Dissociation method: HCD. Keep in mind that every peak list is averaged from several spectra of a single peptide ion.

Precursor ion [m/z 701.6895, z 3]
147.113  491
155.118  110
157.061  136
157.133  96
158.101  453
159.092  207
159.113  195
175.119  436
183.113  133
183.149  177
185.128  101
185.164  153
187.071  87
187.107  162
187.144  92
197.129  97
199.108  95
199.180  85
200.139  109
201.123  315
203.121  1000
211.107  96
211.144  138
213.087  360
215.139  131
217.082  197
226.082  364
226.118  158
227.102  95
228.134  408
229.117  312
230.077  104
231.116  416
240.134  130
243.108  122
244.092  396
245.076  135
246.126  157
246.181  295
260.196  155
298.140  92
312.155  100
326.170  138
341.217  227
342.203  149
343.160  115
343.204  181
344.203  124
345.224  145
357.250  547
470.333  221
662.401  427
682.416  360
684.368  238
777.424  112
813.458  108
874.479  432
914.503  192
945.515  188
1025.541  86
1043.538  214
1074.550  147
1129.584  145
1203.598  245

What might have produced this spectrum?
MVLADNQKEEAPDLQFVR - 99%

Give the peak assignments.
203.121 (a2) | 175.119 (y1) | 874.479 (y7) | 662.401 (y5) | 231.116 (b2) | 1203.598 (y10) | 945.515 (y8) | 1074.550 (y9) | 326.170 (PDL internal) | 344.203 (b3) | 777.424 (y6) | 298.140 (EAP internal)

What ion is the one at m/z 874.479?
Ion y7 is the peak at m/z 874.479: the last 7 residues (PDLQFVR), charge 1+.

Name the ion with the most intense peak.
The ion a2 accounts for m/z 203.121: the first 2 residues (MV), charge 1+, minus CO.